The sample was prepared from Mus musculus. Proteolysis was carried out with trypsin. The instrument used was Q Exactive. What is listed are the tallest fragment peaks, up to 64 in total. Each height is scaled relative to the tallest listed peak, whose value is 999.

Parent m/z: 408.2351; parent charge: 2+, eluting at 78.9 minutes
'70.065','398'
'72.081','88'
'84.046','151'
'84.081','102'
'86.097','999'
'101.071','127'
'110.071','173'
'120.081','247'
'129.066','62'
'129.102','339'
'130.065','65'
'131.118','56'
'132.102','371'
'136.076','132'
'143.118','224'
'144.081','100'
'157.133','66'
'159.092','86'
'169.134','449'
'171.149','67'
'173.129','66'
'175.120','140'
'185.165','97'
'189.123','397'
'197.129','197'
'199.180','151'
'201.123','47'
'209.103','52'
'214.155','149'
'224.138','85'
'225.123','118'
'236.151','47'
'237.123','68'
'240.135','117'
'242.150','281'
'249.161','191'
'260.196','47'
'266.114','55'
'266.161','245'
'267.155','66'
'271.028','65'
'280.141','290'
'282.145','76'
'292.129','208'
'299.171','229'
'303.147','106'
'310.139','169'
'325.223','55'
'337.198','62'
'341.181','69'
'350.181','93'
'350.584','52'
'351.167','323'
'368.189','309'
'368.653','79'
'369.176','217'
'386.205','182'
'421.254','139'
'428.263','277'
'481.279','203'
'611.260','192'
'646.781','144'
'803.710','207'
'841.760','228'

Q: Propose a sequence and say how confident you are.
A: {"QLGSLQGL": "high"}

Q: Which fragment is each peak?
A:
86.097 Imm-L/I
101.071 a1
132.102 y1
189.123 y2
214.155 a2
224.138 b2-H2O
225.123 b2-NH3
242.150 b2
282.145 b3-NH3
299.171 b3
368.189 b4-H2O
369.176 b4-NH3
386.205 b4
481.279 b5-H2O

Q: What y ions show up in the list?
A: y1 and y2.

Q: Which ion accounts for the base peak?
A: m/z: 86.097 | Ion: Imm-L/I | Description: the immonium ion of leucine or isoleucine

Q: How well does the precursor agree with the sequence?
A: Theoretical m/z 408.2347; mass error +1.0 ppm.